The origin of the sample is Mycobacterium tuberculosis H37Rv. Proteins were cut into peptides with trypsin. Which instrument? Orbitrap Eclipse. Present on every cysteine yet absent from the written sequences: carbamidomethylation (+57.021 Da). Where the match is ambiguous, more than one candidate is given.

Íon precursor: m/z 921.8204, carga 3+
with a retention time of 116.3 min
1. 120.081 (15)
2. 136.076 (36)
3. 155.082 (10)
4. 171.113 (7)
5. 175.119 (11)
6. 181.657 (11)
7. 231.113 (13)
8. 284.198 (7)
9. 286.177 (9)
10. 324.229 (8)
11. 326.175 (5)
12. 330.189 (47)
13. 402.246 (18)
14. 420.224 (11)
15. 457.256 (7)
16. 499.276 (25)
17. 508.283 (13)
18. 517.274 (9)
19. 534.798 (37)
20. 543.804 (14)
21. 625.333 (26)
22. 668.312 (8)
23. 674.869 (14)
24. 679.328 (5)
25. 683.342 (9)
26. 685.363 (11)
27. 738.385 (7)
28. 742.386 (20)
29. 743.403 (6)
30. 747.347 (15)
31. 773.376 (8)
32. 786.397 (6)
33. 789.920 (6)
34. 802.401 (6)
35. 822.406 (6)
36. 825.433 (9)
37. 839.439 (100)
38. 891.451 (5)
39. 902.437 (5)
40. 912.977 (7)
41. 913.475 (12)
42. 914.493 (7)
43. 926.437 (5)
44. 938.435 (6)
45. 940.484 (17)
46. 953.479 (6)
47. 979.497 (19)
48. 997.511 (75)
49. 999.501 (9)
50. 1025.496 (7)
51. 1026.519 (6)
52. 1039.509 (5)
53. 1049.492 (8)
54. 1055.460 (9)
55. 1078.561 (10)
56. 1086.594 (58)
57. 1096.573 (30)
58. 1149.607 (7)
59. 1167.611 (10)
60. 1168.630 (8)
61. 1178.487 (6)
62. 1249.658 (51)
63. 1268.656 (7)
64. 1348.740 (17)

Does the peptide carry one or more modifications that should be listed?
No modifications to list.

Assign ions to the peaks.
175.12 -> y1 | 402.25 -> y3 | 517.27 -> y4 | 685.36 -> y6 | 742.39 -> y7 | 839.44 -> y8 | 420.22 -> y8^2+ | 940.48 -> y9 | 997.51 -> y10 | 1096.57 -> y11 | 1167.61 -> y12 | 1268.66 -> y13 | 324.23 -> b3 | 1086.59 -> b12 | 1249.66 -> b13 | 1348.74 -> b14 | 822.41 -> y8-17 | 979.50 -> y10-18 | 1078.56 -> y11-18 | 1149.61 -> y12-18 | 155.08 -> int. PG | 171.11 -> int. AV | 120.08 -> immonium F | 136.08 -> immonium Y

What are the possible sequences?
IPLPGPGPGQTAYVFTAVGTPGPADVQR, secure